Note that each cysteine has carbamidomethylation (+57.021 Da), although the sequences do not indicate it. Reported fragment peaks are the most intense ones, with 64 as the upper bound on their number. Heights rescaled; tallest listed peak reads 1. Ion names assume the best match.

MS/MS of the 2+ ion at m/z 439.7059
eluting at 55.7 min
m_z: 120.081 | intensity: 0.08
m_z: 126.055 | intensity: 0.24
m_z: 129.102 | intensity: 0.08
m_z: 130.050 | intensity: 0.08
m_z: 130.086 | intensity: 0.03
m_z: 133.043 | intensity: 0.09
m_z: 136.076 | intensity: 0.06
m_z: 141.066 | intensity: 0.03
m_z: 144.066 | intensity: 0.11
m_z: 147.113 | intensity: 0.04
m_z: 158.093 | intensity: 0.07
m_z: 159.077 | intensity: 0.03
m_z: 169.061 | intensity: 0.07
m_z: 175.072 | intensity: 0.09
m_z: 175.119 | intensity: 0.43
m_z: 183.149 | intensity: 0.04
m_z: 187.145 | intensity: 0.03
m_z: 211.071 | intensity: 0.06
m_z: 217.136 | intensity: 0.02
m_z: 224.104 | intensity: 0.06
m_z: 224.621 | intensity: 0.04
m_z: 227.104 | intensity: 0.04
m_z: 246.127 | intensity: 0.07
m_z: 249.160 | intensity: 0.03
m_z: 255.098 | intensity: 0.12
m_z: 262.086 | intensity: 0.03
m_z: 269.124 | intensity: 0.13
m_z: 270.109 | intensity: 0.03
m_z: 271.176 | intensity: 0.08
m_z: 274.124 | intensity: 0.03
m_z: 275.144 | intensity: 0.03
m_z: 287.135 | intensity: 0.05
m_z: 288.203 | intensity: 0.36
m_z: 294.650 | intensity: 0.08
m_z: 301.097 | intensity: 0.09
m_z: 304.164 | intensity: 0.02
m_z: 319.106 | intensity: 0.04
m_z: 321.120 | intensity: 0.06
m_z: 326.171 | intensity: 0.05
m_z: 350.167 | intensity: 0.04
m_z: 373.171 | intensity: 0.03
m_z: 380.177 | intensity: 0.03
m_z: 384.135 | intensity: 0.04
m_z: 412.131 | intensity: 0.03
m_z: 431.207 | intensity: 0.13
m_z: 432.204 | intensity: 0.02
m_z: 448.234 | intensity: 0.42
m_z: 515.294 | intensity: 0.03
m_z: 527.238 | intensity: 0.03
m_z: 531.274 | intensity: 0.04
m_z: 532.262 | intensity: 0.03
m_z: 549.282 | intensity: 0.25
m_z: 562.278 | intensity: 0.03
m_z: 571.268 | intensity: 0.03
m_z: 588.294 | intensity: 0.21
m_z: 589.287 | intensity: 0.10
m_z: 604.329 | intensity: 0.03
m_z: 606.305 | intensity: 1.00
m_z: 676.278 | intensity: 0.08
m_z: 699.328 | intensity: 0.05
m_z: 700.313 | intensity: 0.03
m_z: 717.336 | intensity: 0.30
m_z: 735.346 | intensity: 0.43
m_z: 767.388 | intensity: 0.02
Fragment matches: 175.119 is y1 +R | 288.203 is y2 +L | 448.234 is y3 +C | 549.282 is y4 +T | 275.144 is y4^2 | 606.305 is y5 +G | 735.346 is y6 +E | 144.066 is b1 +(ac)-T | 158.093 is y1-17 | 271.176 is y2-17 | 431.207 is y3-17 | 531.274 is y4-18 | 588.294 is y5-18 | 294.650 is y5-18^2 | 717.336 is y6-18 | 255.098 is b2-18 | 141.066 is internal GT-18 | 159.077 is internal GT | 246.127 is internal CL-28 | 262.086 is internal TC | 274.124 is internal CL | 301.097 is internal GTC-18 | 319.106 is internal GTC | 133.043 is C(cam) immonium
Match: (ac)-TEGTCLR - 99%
Monoisotopic mass: 877.3964 Da; Share of listed intensity explained: 68%; Bonds covered: 6 of 6; From protein: Lanosterol synthase (LSS, P48449); Residues: 2-8; Species: Homo sapiens; Neutral mass: 877.397 Da

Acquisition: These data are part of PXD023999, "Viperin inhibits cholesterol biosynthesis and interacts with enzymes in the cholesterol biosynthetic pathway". The sample under study is from Homo sapiens. Experimental condition: strain: HEK293T; material: cells; genotype: 3x-FLAG-viperin overexpression; treatment: anti-FLAG pull-down; extract: anti-FLAG immunoprecipitation. Proteolytic enzyme: trypsin. Which instrument and fragmentation? Orbitrap Fusion and HCD.